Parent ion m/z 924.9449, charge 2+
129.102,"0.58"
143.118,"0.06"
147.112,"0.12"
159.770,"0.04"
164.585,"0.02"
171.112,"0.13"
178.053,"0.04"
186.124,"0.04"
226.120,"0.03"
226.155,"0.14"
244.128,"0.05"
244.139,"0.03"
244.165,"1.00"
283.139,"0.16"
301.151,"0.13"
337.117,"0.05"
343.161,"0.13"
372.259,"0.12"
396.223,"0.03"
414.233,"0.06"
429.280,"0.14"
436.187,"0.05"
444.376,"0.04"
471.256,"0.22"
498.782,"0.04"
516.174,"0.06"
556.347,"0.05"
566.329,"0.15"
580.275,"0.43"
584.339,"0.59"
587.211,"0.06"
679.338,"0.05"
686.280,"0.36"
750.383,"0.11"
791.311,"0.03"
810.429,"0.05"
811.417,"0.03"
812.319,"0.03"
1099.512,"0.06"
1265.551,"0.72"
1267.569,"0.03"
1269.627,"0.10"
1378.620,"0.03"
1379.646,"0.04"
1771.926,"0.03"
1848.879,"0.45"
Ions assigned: [(147.112, "y1 +K"), (244.165, "y2 +P"), (372.259, "y3 +K"), (429.280, "y4 +G"), (580.275, "y5 +C(+47.98)"), (679.338, "y6 +V"), (750.383, "y7 +A"), (1265.551, "y11"), (1378.620, "y12 +L"), (171.112, "b2 +AV"), (343.161, "b4 +GD"), (471.256, "b5 +K"), (584.339, "b6 +L"), (810.429, "b8 +PE"), (1099.512, "b10 +C(+57.02)E"), (1269.627, "b12 +AV"), (129.102, "y1-H2O"), (226.155, "y2-H2O"), (566.329, "b6-H2O"), (143.118, "a2"), (556.347, "a6"), (1848.879, "parent"), (186.124, "internal GK"), (244.128, "internal DK"), (301.151, "internal GDK"), (337.117, "internal C(+47.98)GK"), (414.233, "internal GDKL"), (436.187, "internal VC(+47.98)GK"), (516.174, "internal PEC(+57.02)E"), (587.211, "internal PEC(+57.02)EA"), (686.280, "internal PEC(+57.02)EAV")]
Candidate sequences:
* AVGDKLPEC(+57.02)EAVC(+47.98)GKPK | 0.90
Chemical formula: C76H129N21O28S2
Calculated mass: 1847.8757 Da
Mass error: -0.3 ppm
Observed mass: 1847.875 Da
Order not fixed by the main ion series: A1-V2, G3-D4, P7-E8, C9-E10

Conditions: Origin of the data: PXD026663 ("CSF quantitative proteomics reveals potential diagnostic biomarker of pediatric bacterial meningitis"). The sample originates from Homo sapiens. Sample conditions: material: cerebrospinal fluid. The digest was prepared with trypsin. Which instrument? Q Exactive. The peak lists were processed by MaxQuant, which moves fragments of known charge to their 1+ m/z.